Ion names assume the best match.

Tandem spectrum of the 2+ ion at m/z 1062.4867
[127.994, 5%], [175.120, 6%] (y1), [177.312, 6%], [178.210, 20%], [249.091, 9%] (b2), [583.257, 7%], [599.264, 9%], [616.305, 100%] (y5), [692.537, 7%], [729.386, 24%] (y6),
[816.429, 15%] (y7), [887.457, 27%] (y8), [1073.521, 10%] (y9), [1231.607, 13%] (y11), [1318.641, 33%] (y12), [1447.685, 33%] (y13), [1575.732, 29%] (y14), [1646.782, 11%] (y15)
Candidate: TM(ox)QTAQESGTWASLPSQER [0.99]
PTMs: oxidation on M2
Chemical formula: C87H138N26O34S
Monoisotopic mass: 2122.9589 Da
Error: -0.0 ppm
Share of listed intensity explained: 85%
Bond coverage: 12 of 18
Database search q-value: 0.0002
From protein: Ubiquitin conjugation factor E4 A (LOC113498635, A0A7E5W1M8)
Residues: 781-799
Protein's organism: Trichoplusia ni
Neutral mass: 2122.959 Da
Order not fixed by the main ion series: T1-M2, Q3-T4, G9-T10, P15-E18

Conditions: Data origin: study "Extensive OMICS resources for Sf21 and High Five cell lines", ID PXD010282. The study covers Spodoptera frugiperda and Trichoplusia ni. Enzymatic digestion was performed using trypsin. Multiply charged fragments may be listed at their singly charged m/z, since the data were charge-deconvoluted.